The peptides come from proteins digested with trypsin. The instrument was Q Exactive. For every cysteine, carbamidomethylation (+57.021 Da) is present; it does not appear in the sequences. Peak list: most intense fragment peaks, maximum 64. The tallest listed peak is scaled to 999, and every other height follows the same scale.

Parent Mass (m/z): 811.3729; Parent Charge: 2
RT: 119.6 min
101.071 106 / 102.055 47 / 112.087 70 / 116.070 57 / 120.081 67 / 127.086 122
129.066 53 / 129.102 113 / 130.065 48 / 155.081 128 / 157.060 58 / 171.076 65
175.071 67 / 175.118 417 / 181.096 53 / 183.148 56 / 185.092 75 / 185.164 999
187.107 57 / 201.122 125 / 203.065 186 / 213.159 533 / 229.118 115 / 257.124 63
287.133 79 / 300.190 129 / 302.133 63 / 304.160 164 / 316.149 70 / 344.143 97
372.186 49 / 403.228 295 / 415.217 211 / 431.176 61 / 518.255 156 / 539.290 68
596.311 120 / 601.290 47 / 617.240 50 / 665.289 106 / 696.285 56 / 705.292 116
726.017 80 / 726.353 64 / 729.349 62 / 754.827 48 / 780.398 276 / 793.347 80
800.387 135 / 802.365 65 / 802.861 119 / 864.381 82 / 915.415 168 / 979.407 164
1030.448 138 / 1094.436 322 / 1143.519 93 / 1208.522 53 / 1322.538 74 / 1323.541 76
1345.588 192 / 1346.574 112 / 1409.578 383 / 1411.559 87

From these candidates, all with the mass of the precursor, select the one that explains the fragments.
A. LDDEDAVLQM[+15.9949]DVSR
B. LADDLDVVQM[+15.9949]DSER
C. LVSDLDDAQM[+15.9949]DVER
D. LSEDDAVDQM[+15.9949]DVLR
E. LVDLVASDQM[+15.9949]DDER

Option C: LVSDLDDAQM[+15.9949]DVER.

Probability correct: 0.99
Ion assignments: {"175.118": "y1", "304.160": "y2", "403.228": "y3", "518.255": "y4", "665.289": "y5", "793.347": "y6", "864.381": "y7", "979.407": "y8", "1094.436": "y9", "1322.538": "y11", "1409.578": "y12", "705.292": "y12++", "754.827": "y13++", "213.159": "b2", "300.190": "b3", "415.217": "b4", "287.133": "y2-NH3", "601.290": "y5-CH4SO", "729.349": "y6-CH4SO", "800.387": "y7-CH4SO", "915.415": "y8-CH4SO", "1143.519": "y10-CH4SO", "1345.588": "y12-CH4SO", "696.285": "y12-H2O++", "185.164": "a2", "802.365": "p-H2O++", "802.861": "p-NH3++", "175.071": "int(SD-CO)", "187.107": "int(VS)", "201.122": "int(DL-CO)", "203.065": "int(SD)", "229.118": "int(DL)", "302.133": "int(VSD)", "316.149": "int(SDL)", "344.143": "int(DLD)", "431.176": "int(SDLD)", "101.071": "immonium Q", "102.055": "immonium E", "112.087": "immonium R-NH3", "1323.541": "y11 isotope"}